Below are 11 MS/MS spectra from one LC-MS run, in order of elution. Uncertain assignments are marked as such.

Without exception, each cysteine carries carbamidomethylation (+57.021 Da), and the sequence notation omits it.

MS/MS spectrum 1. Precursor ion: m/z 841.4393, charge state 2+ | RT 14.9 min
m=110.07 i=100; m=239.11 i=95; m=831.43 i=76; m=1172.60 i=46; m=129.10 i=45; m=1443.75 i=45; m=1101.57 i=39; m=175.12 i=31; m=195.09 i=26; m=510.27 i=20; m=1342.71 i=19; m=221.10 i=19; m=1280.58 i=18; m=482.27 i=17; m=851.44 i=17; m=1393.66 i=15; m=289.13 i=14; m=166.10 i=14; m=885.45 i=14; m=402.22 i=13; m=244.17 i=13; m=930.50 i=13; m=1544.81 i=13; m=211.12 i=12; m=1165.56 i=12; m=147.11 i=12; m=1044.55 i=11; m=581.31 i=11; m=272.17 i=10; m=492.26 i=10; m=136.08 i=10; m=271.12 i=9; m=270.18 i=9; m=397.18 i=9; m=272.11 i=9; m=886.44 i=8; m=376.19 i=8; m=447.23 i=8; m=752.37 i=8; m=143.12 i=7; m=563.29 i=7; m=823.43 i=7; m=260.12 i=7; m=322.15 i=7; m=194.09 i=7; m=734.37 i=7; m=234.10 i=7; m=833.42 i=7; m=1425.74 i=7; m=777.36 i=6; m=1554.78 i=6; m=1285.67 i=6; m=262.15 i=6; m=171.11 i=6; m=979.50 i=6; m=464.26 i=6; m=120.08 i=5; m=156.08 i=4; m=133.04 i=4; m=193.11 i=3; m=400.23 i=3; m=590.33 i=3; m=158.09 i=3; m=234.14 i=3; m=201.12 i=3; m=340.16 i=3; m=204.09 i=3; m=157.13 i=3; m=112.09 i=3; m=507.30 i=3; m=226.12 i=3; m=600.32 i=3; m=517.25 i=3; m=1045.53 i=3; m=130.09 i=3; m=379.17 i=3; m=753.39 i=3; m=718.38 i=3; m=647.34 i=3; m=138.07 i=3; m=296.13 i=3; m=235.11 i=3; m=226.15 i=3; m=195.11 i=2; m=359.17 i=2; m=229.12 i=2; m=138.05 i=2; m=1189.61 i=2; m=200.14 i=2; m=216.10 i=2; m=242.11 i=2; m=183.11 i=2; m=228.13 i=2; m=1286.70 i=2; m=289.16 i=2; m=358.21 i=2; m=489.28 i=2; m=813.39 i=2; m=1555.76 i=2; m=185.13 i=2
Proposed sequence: unidentified

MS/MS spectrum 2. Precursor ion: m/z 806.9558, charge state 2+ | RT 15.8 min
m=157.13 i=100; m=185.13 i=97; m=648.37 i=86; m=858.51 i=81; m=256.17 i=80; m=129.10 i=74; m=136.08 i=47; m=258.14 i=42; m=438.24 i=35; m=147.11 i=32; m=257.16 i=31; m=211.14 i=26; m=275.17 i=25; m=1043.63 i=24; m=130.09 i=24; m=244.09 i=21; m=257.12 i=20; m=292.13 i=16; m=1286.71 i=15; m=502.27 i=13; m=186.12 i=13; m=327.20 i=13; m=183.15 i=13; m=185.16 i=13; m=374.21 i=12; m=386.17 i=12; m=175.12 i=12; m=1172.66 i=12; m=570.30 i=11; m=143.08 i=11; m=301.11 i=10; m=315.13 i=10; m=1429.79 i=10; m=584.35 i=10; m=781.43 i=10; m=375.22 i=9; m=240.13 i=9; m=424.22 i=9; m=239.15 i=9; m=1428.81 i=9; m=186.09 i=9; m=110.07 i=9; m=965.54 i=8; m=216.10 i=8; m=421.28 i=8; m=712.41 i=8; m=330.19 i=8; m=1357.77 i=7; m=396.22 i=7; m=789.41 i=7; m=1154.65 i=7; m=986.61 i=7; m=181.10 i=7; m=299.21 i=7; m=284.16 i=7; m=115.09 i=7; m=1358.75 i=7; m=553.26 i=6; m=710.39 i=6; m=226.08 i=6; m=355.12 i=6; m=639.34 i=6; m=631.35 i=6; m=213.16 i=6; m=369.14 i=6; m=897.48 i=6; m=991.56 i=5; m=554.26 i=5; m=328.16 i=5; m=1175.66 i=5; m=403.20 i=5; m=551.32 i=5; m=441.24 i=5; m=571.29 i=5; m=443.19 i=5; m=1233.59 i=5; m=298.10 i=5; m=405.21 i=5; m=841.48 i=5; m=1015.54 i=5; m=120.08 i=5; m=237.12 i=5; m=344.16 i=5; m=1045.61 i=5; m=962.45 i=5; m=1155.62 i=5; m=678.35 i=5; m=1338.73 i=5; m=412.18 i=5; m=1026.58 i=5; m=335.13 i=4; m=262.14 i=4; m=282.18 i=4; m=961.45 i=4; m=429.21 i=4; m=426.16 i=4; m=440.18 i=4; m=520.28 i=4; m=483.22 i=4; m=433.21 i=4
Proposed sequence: unidentified

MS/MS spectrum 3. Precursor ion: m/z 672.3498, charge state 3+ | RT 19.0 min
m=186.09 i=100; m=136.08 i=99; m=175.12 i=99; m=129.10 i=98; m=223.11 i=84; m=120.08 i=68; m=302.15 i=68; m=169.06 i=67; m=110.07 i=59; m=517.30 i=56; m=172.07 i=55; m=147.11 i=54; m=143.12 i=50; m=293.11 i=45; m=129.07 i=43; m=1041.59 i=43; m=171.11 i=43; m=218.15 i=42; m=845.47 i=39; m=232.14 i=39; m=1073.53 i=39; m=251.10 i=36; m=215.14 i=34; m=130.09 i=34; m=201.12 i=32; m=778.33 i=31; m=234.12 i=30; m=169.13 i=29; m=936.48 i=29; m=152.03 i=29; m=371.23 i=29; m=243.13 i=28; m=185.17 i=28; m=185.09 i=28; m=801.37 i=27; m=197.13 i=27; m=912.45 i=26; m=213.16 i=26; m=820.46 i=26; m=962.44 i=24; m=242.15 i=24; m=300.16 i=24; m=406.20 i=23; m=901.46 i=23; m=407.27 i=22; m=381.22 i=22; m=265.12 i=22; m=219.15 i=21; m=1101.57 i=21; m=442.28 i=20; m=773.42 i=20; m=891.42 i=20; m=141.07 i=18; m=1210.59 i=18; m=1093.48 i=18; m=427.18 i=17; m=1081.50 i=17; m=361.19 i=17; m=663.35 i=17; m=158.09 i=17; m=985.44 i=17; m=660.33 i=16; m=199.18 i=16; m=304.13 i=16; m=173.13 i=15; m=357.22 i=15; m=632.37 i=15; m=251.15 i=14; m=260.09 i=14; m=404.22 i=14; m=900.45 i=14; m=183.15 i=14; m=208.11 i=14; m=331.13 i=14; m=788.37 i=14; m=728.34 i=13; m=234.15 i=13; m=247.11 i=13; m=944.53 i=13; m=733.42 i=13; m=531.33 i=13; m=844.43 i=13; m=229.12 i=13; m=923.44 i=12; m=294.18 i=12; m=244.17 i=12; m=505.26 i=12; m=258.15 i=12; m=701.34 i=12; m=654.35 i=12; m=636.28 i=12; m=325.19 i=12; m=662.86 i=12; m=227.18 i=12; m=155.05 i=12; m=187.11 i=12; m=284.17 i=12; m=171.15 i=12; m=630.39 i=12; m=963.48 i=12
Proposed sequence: GQYEIVIHHYIQQGEAK isolated at M+2
Chance of being right: 99%
Identified fragments:
- b2, 186.09
- immonium Y, 136.08
- y1-18, 129.10
- b2-17, 169.06
- immonium H, 110.07
- y1, 147.11
- y2, 218.15
- y9, 1073.53
- y1-17, 130.09
- y2-17, 201.12
- y8, 936.48
- int YEI, 406.20
- y7, 773.42
- y10, 1210.59
- a2, 158.09
- y6, 660.33
- y4, 404.22

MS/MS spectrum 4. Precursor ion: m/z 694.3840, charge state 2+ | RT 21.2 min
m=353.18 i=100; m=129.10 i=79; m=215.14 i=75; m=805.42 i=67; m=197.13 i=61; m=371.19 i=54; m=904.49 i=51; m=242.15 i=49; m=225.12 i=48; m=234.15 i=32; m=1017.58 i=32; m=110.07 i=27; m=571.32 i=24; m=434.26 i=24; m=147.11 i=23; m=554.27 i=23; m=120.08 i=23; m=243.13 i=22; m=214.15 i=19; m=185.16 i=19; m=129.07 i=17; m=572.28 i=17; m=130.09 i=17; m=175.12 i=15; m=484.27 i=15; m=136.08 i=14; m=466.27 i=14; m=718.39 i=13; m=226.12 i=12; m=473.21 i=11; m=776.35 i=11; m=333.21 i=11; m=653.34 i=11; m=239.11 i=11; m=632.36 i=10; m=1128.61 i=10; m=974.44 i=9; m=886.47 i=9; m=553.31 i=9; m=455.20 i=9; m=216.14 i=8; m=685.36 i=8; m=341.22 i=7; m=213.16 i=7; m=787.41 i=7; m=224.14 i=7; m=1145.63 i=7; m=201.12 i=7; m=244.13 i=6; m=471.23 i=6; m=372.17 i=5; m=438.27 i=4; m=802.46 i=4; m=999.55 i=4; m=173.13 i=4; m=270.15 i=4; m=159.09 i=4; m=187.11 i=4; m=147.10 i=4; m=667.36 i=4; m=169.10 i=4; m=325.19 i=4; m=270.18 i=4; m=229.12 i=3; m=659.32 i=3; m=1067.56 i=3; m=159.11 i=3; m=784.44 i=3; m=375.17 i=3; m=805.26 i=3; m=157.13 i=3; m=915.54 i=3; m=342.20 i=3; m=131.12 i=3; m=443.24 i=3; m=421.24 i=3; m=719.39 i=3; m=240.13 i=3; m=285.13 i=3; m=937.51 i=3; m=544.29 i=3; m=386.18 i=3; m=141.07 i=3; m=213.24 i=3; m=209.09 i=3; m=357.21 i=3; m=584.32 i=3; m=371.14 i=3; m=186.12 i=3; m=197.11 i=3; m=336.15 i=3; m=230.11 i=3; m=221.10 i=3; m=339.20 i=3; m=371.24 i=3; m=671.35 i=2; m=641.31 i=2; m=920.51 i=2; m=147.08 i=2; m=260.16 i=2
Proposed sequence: E[Methyl]VQLVSFHTVSK
Chance of being right: 90%
Identified fragments:
- b3-18, 353.18
- y1-18, 129.10
- a2, 215.14
- y7, 805.42
- b3, 371.19
- y8, 904.49
- int QL, 242.15
- b2-18, 225.12
- y2, 234.15
- y9, 1017.58
- immonium H, 110.07
- y5, 571.32
- y4, 434.26
- y1, 147.11
- immonium F, 120.08
- b2, 243.13
- int QL-28, 214.15
- int LV-28, 185.16
- y1-17, 130.09
- b4, 484.27
- b4-18, 466.27
- y6, 718.39
- int SFHT, 473.21
- y3, 333.21
- int HT, 239.11
- y10-17, 1128.61
- y8-18, 886.47
- y5-18, 553.31
- int VQL, 341.22
- int LV, 213.16
- y7-18, 787.41
- y10, 1145.63
- int TV, 201.12
- int VSFH, 471.23
- int SFH, 372.17
- int TV-28, 173.13
- int VS, 187.11
- int VS-18, 169.10
- int VS-28, 159.11
- int FH, 285.13
- int FHT, 386.18
- int HT-18, 221.10

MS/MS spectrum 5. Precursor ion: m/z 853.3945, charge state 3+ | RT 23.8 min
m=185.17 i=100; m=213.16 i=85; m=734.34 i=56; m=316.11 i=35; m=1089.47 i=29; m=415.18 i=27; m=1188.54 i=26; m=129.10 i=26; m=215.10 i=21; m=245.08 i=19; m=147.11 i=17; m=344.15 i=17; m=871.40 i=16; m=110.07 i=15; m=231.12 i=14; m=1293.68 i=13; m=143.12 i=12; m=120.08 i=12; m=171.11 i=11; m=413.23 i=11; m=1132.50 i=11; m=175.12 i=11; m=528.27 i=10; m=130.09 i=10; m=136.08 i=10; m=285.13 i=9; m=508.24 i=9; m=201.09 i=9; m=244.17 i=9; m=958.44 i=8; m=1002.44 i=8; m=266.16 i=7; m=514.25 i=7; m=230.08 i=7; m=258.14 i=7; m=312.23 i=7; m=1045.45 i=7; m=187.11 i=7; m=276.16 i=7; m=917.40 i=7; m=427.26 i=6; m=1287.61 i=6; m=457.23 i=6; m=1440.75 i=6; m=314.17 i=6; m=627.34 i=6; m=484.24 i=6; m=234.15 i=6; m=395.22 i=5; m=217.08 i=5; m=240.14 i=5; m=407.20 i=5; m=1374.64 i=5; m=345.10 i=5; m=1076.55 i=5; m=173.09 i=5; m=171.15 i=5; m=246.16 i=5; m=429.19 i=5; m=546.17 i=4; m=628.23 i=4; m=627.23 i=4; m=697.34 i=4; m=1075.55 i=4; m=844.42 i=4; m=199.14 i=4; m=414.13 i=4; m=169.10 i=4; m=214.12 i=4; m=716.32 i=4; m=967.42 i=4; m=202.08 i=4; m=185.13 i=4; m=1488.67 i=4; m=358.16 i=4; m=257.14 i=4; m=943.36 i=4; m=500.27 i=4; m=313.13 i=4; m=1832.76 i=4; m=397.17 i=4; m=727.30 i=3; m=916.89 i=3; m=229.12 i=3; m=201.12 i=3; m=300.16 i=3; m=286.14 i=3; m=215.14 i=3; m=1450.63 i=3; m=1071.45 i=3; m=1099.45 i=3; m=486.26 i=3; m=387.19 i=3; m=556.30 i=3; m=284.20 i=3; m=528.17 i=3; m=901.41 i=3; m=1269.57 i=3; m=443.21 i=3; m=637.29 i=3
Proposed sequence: none found

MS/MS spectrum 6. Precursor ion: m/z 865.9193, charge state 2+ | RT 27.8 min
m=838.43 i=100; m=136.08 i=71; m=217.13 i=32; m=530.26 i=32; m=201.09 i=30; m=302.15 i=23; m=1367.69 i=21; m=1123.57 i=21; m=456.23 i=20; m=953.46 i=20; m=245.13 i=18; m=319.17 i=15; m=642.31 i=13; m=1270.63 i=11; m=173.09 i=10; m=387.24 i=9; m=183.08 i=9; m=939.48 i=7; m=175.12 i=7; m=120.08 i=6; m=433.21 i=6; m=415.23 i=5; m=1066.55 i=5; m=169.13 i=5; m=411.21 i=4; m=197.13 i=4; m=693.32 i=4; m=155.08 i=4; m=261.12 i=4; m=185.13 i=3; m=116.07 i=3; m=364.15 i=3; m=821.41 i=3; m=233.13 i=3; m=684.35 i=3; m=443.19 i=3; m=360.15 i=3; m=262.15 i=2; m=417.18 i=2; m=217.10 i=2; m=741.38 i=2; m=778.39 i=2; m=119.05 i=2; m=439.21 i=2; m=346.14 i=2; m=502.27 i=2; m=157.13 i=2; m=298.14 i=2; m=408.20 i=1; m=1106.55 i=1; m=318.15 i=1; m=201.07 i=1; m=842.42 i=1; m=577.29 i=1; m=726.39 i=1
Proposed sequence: unassigned

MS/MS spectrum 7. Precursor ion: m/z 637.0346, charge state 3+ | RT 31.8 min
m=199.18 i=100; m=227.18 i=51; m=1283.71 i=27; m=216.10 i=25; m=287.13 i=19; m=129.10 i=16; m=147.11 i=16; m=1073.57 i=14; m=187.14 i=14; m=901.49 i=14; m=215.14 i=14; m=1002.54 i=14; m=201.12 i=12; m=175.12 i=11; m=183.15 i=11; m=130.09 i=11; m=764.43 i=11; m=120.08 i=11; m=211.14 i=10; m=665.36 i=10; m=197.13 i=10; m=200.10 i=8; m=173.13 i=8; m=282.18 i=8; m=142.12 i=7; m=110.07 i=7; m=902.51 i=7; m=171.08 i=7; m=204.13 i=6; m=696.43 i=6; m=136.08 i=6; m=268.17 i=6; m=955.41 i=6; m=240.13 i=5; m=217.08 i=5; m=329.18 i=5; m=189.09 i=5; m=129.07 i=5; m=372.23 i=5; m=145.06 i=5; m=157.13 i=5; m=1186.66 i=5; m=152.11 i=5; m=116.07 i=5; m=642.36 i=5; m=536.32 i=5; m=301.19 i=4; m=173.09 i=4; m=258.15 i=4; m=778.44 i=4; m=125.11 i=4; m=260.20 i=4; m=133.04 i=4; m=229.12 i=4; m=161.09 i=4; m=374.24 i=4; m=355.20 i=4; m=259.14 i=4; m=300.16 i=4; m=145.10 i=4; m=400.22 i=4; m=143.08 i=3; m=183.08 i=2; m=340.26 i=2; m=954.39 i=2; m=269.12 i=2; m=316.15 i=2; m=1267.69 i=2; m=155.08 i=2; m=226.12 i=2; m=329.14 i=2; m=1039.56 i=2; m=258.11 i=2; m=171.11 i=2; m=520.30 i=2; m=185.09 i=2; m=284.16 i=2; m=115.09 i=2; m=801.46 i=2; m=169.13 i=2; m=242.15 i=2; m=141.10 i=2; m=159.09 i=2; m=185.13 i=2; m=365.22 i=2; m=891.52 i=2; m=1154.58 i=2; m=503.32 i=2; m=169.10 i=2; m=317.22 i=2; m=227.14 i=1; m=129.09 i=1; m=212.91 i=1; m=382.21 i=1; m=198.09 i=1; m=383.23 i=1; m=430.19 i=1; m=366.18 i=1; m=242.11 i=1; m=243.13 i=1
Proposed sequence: none found

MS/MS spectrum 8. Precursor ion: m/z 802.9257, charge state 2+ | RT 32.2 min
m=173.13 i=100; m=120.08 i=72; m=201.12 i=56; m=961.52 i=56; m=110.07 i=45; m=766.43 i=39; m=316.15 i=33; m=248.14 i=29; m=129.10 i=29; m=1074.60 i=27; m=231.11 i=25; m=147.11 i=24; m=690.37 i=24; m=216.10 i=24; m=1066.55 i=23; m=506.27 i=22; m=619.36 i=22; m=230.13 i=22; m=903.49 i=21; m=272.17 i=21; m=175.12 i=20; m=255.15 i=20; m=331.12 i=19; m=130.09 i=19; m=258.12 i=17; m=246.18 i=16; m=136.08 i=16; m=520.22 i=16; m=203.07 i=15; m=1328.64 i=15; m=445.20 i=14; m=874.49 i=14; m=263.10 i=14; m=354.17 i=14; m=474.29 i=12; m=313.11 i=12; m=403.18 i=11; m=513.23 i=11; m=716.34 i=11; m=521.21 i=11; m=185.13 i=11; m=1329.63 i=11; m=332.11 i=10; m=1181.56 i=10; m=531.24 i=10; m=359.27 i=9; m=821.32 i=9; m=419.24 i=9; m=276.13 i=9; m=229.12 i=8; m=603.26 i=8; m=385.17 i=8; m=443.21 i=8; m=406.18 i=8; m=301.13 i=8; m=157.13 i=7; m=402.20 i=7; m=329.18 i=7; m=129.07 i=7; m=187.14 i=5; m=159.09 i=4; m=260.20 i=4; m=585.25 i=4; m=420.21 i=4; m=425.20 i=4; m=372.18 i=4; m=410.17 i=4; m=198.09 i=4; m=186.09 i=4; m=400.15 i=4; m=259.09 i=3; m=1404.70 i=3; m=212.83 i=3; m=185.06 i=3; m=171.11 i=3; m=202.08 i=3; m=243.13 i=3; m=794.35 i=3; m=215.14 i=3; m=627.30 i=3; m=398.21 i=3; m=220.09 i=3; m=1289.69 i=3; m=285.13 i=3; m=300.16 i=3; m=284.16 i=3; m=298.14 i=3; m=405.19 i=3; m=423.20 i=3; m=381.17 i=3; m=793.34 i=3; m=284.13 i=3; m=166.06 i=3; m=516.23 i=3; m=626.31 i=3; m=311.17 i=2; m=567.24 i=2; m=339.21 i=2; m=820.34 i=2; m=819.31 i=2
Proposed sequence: not identified

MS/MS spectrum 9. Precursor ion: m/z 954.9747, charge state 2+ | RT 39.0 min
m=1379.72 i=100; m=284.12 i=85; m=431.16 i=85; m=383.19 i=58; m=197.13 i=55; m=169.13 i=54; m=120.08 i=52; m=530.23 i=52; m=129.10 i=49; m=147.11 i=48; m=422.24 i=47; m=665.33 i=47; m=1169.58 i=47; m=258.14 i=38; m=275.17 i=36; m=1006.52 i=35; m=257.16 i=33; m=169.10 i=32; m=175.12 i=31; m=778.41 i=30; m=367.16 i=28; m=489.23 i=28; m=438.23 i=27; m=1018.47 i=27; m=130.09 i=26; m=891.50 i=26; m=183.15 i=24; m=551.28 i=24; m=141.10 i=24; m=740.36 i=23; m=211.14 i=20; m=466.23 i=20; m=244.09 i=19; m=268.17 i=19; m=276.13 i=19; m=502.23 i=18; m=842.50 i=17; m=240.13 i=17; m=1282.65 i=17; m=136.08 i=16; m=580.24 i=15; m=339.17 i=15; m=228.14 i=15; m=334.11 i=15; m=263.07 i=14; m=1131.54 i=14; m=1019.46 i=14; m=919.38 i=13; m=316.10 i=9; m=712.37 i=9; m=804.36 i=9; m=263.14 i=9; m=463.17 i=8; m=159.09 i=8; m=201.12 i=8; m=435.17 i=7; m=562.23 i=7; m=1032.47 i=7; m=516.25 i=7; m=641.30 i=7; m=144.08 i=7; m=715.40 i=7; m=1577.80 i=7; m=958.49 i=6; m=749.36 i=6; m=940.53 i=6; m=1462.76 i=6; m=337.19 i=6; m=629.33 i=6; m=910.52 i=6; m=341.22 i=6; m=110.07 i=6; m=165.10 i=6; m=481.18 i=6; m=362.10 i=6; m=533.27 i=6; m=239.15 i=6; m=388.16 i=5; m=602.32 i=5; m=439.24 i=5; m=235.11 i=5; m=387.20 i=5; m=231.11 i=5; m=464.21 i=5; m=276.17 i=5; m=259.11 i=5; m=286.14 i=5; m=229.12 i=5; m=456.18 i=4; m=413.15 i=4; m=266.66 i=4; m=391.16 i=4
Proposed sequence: VPADM[Oxidation]PLYDILNEFQK
Chance of being right: 90%
Identified fragments:
- y11, 1379.72
- int PAD, 284.12
- int PADM[Oxidation], 431.16
- b4, 383.19
- b2, 197.13
- a2, 169.13
- immonium F, 120.08
- b5, 530.23
- y1-18, 129.10
- y1, 147.11
- y3, 422.24
- y5, 665.33
- y9, 1169.58
- y2-17, 258.14
- y2, 275.17
- y8, 1006.52
- y2-18, 257.16
- int PA, 169.10
- y6, 778.41
- int PLYD, 489.23
- y1-17, 130.09
- y7, 891.50
- int PL-28, 183.15
- y4, 551.28
- int PA-28, 141.10
- b7, 740.36
- int PL, 211.14
- b5-64, 466.23
- int NE, 244.09
- b3, 268.17
- int FQ, 276.13
- a5, 502.23
- immonium Y, 136.08
- int LN, 228.14
- int ADM[Oxidation], 334.11
- int DM[Oxidation], 263.07
- b10, 1131.54
- a7, 712.37
- int DI-28, 201.12
- int PADM[Oxidation]PL, 641.30
- int PLYDIL, 715.40
- y13-64, 1577.80
- y12-64, 1462.76
- int ILN, 341.22
- y4-18, 533.27
- int PLYDI, 602.32
- int DI, 229.12

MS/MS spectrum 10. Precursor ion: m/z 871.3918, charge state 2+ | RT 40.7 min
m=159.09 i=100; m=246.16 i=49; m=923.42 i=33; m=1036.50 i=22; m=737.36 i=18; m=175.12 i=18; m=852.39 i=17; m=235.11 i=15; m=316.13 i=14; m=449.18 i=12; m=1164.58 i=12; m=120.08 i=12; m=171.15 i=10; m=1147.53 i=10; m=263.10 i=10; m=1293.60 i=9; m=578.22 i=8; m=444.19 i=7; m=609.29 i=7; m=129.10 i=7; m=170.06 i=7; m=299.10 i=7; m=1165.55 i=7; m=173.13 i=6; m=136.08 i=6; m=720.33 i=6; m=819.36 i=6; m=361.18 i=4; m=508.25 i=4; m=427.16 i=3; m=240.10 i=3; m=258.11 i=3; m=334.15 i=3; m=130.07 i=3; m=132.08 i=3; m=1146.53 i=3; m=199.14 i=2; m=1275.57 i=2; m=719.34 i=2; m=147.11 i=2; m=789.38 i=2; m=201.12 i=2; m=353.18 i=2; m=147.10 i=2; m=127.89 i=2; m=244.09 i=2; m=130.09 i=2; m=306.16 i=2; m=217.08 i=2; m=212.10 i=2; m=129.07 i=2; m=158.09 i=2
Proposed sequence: not identified

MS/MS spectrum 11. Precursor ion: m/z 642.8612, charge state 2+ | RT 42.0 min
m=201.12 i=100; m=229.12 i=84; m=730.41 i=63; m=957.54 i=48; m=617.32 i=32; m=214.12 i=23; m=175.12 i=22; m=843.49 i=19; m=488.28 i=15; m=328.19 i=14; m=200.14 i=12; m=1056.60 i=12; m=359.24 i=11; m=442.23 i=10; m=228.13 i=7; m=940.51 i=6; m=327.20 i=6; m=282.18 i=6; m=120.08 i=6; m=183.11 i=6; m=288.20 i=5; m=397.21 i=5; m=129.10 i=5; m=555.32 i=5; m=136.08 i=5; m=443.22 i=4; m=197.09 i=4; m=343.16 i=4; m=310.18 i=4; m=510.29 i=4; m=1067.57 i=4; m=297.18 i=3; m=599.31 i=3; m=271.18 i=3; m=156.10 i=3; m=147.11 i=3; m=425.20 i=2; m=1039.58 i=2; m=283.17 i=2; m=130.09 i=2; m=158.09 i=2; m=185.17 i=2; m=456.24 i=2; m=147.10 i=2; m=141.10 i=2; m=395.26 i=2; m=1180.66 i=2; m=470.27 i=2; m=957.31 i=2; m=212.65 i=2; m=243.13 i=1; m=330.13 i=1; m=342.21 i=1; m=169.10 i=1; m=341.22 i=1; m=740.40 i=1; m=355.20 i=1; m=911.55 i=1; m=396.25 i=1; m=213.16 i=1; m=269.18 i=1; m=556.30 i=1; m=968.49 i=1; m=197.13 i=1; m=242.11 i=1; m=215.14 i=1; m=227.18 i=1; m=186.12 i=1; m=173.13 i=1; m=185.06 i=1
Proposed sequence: unassigned

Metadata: Digest: trypsin. The spectra were recorded on Q Exactive.